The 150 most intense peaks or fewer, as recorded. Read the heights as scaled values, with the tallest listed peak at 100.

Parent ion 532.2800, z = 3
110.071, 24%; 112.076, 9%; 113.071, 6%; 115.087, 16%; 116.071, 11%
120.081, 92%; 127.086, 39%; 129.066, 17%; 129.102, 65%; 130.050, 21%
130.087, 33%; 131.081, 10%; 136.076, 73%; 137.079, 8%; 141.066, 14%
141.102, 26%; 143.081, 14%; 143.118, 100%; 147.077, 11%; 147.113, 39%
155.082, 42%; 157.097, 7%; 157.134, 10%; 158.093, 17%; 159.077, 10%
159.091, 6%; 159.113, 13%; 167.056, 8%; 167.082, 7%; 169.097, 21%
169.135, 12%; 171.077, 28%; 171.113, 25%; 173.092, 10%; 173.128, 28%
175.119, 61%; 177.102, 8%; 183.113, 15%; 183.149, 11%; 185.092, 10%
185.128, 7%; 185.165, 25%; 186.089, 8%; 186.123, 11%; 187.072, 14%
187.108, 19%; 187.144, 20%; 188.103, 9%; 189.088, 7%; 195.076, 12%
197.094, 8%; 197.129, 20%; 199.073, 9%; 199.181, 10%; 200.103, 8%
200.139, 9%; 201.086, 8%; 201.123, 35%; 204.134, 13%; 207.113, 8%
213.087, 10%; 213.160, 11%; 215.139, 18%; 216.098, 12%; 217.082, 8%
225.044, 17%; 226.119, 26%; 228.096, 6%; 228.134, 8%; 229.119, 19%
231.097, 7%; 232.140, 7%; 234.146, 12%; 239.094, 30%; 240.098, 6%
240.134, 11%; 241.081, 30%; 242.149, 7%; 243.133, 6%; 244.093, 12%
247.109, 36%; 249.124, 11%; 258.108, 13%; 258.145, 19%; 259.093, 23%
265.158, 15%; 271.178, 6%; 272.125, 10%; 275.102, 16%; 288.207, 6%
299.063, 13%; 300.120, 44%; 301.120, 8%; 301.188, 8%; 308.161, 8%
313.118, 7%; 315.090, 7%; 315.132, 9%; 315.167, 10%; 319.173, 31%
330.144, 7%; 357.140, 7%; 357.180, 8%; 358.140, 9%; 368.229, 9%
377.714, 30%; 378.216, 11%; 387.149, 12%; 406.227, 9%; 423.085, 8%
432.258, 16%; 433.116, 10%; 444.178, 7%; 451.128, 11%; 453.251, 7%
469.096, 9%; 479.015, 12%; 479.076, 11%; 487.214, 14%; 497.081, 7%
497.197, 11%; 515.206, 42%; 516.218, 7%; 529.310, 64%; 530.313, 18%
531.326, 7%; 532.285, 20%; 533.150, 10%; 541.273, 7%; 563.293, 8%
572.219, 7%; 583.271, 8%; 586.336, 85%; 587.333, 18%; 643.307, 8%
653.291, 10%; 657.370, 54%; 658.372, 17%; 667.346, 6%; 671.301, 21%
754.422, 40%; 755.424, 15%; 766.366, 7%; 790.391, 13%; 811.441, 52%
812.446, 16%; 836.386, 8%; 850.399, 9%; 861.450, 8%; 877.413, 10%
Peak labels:
mz,ion
143.12,a(2)
586.34,y(6)
529.31,y(5)
175.12,y(1)
657.37,y(7)
811.44,y(9)
300.12,internal-P(ox)GE
754.42,y(8)
319.17,y(3)
377.71,y(8)(2+)
226.12,internal-GPA
171.11,b(2)
258.15,internal-IGS
530.31,y(5) 13C
158.09,y(1)-NH3
658.37,y(7) 13C
812.45,y(9) 13C
432.26,y(4)
755.42,y(8) 13C
265.16,y(5)(2+)
216.10,internal-SGA
387.15,internal-P(ox)GES
240.13,internal-IGS-H2O
378.22,y(8)(2+) 13C
315.17,internal-SGAV
406.23,y(9)(2+)
228.13,internal-GAV
301.12,internal-P(ox)GE 13C
766.37,b(9)-H2O
Best hit: GLP(ox)GESGAVGPAGPIGSR - 65% or none of these - 35%
Observed mass: 1593.818 Da

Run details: Protein cleavage by trypsin. The fragments were produced by HCD.